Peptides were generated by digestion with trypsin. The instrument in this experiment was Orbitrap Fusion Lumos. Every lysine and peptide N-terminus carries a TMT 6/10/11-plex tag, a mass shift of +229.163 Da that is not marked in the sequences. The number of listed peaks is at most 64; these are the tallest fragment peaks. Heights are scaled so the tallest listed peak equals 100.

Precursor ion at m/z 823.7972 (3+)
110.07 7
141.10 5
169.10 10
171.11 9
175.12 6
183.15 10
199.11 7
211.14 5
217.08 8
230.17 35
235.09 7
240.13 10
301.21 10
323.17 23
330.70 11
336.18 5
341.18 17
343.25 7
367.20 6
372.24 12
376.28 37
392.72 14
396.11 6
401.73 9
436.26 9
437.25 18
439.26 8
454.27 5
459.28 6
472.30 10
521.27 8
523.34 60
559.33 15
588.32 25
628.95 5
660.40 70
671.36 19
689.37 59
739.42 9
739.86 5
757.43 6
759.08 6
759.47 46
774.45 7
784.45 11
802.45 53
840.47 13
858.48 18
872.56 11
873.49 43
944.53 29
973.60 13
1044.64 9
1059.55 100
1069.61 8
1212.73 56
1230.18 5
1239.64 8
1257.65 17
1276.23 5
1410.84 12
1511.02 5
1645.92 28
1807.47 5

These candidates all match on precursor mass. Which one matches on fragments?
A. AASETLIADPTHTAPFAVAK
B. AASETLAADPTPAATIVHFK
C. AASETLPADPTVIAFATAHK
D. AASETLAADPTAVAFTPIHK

B; AASETLAADPTPAATIVHFK.

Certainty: confident, 99%
Annotation:
immonium H: 110.07
internal PA-CO: 141.10
internal PA: 169.10
internal PT-CO: 171.11
internal PT: 199.11
internal SE: 217.08
tag ion: 230.17
internal PAA: 240.13
b1: 301.21
y3++: 330.70
internal TPAA: 341.18
internal PTPA: 367.20
b2: 372.24
y1: 376.28
internal PAATI: 454.27
b3: 459.28
y2: 523.34
b4: 588.32
y3: 660.40
b5-H2O: 671.36
b5: 689.37
y4: 759.47
a6: 774.45
b6-H2O: 784.45
b6: 802.45
y5: 872.56
b7: 873.49
b8: 944.53
y6: 973.60
y7: 1044.64
b9: 1059.55
y9: 1212.73
b11-H2O: 1239.64
b11: 1257.65
y11: 1410.84